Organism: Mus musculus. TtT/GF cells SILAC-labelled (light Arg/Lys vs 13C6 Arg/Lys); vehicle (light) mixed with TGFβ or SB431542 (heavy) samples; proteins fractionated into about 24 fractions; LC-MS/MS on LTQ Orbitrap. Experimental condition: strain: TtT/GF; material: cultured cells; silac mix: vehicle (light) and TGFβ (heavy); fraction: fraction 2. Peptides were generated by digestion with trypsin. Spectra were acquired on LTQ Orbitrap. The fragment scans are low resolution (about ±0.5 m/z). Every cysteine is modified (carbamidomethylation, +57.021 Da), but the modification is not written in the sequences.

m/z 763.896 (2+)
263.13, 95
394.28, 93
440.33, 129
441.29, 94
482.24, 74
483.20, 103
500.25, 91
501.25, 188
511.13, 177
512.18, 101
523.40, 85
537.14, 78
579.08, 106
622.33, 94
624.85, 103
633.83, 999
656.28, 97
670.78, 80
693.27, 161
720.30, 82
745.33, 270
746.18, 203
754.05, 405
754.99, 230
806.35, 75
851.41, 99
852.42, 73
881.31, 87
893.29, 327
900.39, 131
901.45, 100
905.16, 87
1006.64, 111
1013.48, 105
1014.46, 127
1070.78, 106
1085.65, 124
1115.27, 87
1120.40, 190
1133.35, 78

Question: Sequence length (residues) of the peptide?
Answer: Residue count: 16.

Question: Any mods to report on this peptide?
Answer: Yes, modified as follows: a heavy SILAC label on K16.

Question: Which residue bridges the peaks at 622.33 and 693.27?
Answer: The spacing comes out at 70.94. That corresponds to alanine (A), residue mass 71.04.

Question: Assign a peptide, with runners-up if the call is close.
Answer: DAGYGGISLAVEGPSK(+6.02)
P(correct): 0.99

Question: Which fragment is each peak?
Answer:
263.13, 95 unknown
394.28, 93 y4
440.33, 129 unknown
441.29, 94 unknown
482.24, 74 unknown
483.20, 103 unknown
500.25, 91 unknown
501.25, 188 unknown
511.13, 177 unknown
512.18, 101 unknown
523.40, 85 unknown
537.14, 78 unknown
579.08, 106 unknown
622.33, 94 y6
624.85, 103 unknown
633.83, 999 b7
656.28, 97 unknown
670.78, 80 y14++
693.27, 161 y7
720.30, 82 unknown
745.33, 270 unknown
746.18, 203 unknown
754.05, 405 unknown
754.99, 230 unknown
806.35, 75 y8
851.41, 99 unknown
852.42, 73 unknown
881.31, 87 unknown
893.29, 327 y9
900.39, 131 unknown
901.45, 100 unknown
905.16, 87 b10
1006.64, 111 y10
1013.48, 105 unknown
1014.46, 127 unknown
1070.78, 106 unknown
1085.65, 124 unknown
1115.27, 87 b12-H2O
1120.40, 190 y12
1133.35, 78 b12